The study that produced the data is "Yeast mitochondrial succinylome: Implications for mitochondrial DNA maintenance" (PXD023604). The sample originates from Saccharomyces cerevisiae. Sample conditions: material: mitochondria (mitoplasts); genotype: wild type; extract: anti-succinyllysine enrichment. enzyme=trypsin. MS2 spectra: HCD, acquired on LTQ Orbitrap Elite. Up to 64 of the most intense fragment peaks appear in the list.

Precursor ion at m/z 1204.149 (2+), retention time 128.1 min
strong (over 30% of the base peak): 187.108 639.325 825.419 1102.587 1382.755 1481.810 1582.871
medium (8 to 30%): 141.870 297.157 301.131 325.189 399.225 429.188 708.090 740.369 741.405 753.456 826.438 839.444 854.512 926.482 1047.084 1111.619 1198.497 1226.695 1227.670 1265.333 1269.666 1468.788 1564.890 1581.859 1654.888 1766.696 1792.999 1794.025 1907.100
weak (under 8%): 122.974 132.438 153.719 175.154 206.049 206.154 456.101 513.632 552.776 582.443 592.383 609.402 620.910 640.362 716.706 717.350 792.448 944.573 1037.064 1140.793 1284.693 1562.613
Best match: VIDALQLTDKEGVVTPINWQPA, probability 90%
PTMs: none; Chemical formula: C109H175N27O34; Calculated mass: 2406.2795 Da; Explained intensity: 60%; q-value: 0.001; From protein: Peroxiredoxin PRX1, mitochondrial (PRX1, P34227); Measured neutral mass: 2406.283 Da
Ions assigned: y(2) = 187.11 | y(3)-H2O = 297.16 | int(NW) = 301.13 | int(PIN) = 325.19 | b(4) = 399.23 | int(NWQ) = 429.19 | int(PINWQ) = 639.33 | b(6) = 640.36 | b(14)²⁺ = 741.41 | b(7) = 753.46 | y(7) = 825.42 | b(8) = 854.51 | y(8) = 926.48 | b(19)²⁺ = 1047.08 | b(20)-NH3²⁺ = 1102.59 | b(13) = 1382.76 | b(14) = 1481.81 | b(15) = 1582.87 | b(17) = 1793.00